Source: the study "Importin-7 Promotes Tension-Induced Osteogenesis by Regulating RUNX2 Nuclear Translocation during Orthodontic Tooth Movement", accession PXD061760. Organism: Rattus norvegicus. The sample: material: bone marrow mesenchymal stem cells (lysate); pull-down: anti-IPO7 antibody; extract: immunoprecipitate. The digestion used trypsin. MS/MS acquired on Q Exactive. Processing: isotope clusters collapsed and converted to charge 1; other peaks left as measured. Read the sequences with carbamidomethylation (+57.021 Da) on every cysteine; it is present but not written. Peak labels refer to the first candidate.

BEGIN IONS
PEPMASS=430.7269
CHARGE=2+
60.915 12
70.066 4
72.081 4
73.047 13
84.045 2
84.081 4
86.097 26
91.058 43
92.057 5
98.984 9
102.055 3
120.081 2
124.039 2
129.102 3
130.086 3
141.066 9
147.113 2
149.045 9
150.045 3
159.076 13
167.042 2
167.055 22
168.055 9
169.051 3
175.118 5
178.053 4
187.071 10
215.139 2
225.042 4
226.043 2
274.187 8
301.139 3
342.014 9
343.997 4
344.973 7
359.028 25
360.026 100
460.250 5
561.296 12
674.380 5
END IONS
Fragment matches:
- imm V, 72.081
- imm E-18, 84.045
- imm L/I, 86.097
- imm E, 102.055
- a2, 159.076
- y1, 175.118
- b2, 187.071
- y2, 274.187
- y4, 460.250
- y5, 561.296
- y6, 674.380
Proposed sequence: GELTGEVR (50%); alternatively GEITGEVR (50%)